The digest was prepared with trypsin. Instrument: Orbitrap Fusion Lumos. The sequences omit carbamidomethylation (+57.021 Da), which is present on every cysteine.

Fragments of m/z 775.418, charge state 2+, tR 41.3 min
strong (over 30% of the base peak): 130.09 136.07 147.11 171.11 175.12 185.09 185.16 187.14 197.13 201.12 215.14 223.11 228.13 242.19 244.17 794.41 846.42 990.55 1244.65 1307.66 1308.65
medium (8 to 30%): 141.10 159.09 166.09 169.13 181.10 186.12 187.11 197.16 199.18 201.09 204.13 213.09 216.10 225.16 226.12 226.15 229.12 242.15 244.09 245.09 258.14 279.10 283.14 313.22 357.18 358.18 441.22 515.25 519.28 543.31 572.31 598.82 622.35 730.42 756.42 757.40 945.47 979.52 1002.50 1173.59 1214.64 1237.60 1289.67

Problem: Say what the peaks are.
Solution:
* 166.09 = y1+
* 223.11 = y2+
* 794.41 = y7+
* 979.52 = y9+
* 1237.60 = y11+
* 1308.65 = y12+
* 242.19 = b2+
* 313.22 = b3+
* 756.42 = b7+
* 1214.64 = b11+
* 1244.65 = y12-CH4SO+
* 225.16 = b2-NH3+
* 598.82 = b11-H2O++

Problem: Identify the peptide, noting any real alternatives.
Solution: LKAEEGKPM(ox)LTIGF - 98%

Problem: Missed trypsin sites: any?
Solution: Cleavage was missed after K2, for a total of 1.

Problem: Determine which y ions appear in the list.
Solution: y1, y2, y7, y9, y11 and y12.

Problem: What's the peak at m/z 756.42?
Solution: m/z 756.42 represents b7+, namely the first 7 residues (LKAEEGK), charge 1+.

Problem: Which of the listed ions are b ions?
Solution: b2, b3, b7 and b11.